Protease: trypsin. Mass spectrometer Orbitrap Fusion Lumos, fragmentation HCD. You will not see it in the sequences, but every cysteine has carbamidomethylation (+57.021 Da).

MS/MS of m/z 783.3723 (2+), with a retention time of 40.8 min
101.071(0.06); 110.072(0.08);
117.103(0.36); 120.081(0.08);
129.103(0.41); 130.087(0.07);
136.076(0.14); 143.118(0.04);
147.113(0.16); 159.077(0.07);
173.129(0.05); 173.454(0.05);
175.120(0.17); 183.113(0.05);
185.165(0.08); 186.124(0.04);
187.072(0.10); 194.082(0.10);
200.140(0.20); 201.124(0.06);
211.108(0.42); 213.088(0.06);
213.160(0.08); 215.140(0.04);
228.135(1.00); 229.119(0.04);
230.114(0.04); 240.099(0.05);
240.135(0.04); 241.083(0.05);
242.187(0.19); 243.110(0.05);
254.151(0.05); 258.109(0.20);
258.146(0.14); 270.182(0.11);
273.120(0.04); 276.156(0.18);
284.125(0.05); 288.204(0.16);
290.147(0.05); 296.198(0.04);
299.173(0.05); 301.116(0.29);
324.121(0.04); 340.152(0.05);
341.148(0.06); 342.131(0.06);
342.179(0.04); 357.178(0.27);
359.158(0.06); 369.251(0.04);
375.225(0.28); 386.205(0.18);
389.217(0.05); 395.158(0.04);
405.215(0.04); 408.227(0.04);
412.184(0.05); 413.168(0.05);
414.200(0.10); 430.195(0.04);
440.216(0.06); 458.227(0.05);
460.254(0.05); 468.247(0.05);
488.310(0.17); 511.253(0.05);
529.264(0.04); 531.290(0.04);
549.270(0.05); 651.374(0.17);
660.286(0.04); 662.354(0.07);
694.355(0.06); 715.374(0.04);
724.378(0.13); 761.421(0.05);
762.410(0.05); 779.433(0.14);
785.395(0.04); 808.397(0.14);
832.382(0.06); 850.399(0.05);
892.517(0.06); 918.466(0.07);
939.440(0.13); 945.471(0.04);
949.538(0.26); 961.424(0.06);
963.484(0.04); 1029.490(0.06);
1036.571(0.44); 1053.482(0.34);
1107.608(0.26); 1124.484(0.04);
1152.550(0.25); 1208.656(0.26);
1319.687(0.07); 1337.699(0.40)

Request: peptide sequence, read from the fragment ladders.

The 2+ precursor at m/z 783.3723 corresponds to a neutral mass of 1564.730 Da.

y-ion series, C-terminus onward, starting at 19.018 (water plus a proton):
y1 175.120: +156.102 = R
y2 290.147: +115.027 = D
y3 389.217: +99.070 = V
y4 460.254: +71.037 = A
y5 531.290: +71.036 = A
y6 694.355: +163.065 = Y
y7 808.397: +114.042 = N
y8 939.440: +131.043 = M
y9 1053.482: +114.042 = N
y10 1152.550: +99.068 = V
From the final y ion to the whole peptide (MH+): 413.19 = a stretch that the mass alone does not identify

b ladder, read from the N-terminal end, beginning with a proton (1.007):
b(n) 187.072: +186.065 = perhaps W, or A + D, or E + G (order unknown)
b(n) 301.116: +114.044 = N
b(n) 414.200: +113.084 = L/I

Sequence with mass gaps: <gap 186.065>NLVNMNYAAVDR. L stands for leucine or isoleucine, which have the same mass.

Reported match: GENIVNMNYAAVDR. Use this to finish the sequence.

GE weighs 186.064, for the gap of 186.065.
The whole peptide comes to 1564.730 Da, against 1564.730 measured.

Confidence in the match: near certain
Matched peaks: immonium Y (136.076), a2 (159.077), y1 (175.120), b2 (187.072), a3 (273.120), y2 (290.147), b3 (301.116), a4 (386.205), y3 (389.217), b4 (414.200), y4 (460.254), y5 (531.290), y6 (694.355), y7 (808.397), y8 (939.440), y9 (1053.482), y10 (1152.550)
Another precursor seems to contribute: VQETASGLQYIVEK, 2+, precursor 782.91. Ions: y1 (147.113), b2 (228.135), y2 (276.156), b3 (357.178), y3 (375.225), b4 (458.227), y4 (488.310), b5 (529.264), y5 (651.374), y6 (779.433), y7 (892.517), y8 (949.538), y9 (1036.571), y10 (1107.608), y11 (1208.656), y12 (1337.699)